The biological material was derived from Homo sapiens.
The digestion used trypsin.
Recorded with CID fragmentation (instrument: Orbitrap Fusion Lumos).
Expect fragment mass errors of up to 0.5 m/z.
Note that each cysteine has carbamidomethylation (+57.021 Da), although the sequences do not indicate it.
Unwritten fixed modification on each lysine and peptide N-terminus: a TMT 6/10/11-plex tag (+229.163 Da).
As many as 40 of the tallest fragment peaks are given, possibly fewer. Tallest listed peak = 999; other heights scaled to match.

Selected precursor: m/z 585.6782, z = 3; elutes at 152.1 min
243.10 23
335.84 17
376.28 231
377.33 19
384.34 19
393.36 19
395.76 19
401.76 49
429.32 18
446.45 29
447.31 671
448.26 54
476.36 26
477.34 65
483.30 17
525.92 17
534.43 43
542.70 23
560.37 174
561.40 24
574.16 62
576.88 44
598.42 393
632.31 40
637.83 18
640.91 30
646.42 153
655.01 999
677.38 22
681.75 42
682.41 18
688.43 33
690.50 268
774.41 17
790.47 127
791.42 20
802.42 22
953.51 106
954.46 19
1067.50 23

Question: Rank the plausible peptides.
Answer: {"FVSNLYNQLAK": "99%"}

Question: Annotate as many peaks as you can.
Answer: 376.28: y1, 401.76: y5^2, 447.31: y2, 476.36: b2, 477.34: b6^2, 534.43: b7^2, 560.37: y3, 561.40: y3 M+1, 598.42: b8^2, 655.01: b9^2, 677.38: b4, 688.43: y4, 690.50: b10^2, 790.47: b5, 791.42: b5 M+1, 802.42: y5, 953.51: b6, 954.46: b6 M+1, 1067.50: b7

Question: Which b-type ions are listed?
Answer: b2, b4, b5, b6, b7, b8, b9 and b10.

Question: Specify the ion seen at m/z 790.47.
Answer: Peak m/z 790.47 -> b5: the first 5 residues (FVSNL), charge 1+.